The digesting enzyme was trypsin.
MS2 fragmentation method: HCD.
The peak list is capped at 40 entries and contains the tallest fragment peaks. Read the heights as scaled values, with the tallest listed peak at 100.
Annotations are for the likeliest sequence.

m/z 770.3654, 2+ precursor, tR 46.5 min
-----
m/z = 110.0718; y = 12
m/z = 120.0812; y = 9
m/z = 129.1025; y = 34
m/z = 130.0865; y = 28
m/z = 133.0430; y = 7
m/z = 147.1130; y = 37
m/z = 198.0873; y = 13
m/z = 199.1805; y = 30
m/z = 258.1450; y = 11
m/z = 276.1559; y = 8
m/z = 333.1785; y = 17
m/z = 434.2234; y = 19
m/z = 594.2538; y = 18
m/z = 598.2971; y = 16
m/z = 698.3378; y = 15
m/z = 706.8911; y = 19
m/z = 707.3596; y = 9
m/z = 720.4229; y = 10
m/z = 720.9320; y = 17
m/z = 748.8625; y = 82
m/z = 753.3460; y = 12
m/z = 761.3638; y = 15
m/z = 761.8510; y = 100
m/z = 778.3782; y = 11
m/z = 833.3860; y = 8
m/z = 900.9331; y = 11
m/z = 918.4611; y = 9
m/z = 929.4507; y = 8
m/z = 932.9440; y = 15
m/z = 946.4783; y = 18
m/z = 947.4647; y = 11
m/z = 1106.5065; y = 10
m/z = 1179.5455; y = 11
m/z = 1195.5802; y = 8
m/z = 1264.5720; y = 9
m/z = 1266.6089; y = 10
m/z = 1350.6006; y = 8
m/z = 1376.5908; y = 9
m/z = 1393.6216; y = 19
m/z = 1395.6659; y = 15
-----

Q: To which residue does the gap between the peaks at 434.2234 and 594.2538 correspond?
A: It works out to 160.0304, which fits cysteine (C) with carbamidomethylation (residue mass 160.0306).

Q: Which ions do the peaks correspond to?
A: 147.11 y1 +K, 276.16 y2 +E, 333.18 y3 +G, 434.22 y4 +T, 594.25 y5 +C(cam), 778.38 y7 +AL, 1195.58 y10 +NFR, 598.30 y10++, 1395.67 y12 +AE, 698.34 y12++, 833.39 b7, 946.48 b8 +L, 1106.51 b9 +C(cam), 1264.57 b11 +TG, 1393.62 b12 +E, 129.10 y1-H2O, 130.09 y1-NH3, 258.15 y2-H2O, 198.09 b2-H2O, 929.45 b8-NH3, 1376.59 b12-NH3, 761.36 parent-H2O++, 761.85 parent-NH3++, 120.08 imm. F, 133.04 imm. C(cam)

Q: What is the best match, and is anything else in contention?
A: (carb)-TAENFRALC(cam)TGEK (0.99)

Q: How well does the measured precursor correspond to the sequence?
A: Since the calculated m/z is 770.3646, the error works out to +1.0 ppm.